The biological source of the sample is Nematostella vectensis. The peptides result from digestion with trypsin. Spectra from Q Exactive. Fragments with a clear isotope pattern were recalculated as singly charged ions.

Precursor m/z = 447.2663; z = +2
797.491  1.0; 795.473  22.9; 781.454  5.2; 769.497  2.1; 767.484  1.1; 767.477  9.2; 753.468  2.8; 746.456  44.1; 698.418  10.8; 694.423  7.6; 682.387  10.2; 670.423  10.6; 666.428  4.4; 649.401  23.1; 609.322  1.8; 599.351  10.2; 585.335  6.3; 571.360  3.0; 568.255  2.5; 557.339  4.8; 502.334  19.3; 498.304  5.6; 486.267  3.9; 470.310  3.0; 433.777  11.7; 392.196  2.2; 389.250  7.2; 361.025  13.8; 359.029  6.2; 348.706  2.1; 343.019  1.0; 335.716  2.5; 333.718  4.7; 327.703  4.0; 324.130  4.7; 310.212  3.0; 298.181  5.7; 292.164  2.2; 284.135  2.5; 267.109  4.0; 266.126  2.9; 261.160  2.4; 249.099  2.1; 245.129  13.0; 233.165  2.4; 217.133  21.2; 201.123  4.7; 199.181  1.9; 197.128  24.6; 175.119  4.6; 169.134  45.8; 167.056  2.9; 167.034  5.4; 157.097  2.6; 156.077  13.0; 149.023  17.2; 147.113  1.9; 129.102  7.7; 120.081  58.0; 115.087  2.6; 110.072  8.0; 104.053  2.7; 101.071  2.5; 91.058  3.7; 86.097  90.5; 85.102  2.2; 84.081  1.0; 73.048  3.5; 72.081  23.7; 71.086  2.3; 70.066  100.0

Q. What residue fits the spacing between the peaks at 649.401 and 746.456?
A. Gap of 97.055 observed, consistent with residue mass 97.053 for proline (P).

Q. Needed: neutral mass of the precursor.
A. The value is 892.518 Da, the product of (m/z − 1.00728) and 2.

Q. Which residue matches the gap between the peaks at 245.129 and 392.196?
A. Here the gap is 147.067, a match for phenylalanine (F) with its residue mass of 147.068.

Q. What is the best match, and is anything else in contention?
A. {"FPFLTIR": "fairly high"}

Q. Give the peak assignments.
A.
y_1	175.119
y_3	389.250
y_4	502.334
y_5	649.401
y_6	746.456
b_2	245.129
b_3	392.196
a_2	217.133
int(FL-CO)	233.165
int(FL)	261.160
imm(P)	70.066
imm(L/I)	86.097
imm(F)	120.081